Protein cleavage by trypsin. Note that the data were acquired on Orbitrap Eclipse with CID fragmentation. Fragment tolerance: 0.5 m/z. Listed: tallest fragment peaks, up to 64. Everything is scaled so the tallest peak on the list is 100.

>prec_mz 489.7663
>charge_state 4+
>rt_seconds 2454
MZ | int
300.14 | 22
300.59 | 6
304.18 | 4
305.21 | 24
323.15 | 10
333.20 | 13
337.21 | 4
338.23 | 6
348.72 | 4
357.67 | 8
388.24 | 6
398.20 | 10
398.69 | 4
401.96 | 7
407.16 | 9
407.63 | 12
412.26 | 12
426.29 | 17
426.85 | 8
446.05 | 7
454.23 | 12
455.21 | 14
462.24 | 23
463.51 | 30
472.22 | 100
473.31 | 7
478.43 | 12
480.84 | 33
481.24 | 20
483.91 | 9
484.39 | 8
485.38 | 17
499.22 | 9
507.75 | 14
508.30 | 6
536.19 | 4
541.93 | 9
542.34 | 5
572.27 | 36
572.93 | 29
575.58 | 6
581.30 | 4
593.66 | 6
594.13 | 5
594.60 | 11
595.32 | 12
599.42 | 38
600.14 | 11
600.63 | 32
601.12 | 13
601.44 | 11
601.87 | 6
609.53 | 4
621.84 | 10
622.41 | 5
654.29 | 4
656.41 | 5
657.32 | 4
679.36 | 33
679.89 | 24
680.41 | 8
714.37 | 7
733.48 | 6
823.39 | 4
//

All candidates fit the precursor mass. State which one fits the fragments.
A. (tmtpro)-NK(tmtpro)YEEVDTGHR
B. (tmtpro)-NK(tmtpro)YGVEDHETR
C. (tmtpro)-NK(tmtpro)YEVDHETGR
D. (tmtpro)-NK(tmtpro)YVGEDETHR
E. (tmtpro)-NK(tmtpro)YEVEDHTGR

It's C: (tmtpro)-NK(tmtpro)YEVDHETGR.

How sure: secure
Annotation:
300.14  y5++
333.20  y3
357.67  y6++
407.63  y7++
426.29  b2++
462.24  y4
472.22  y8++
485.38  parent-H2O++++
572.27  b4++
599.42  y5
621.84  b5++
679.36  b6++
714.37  y6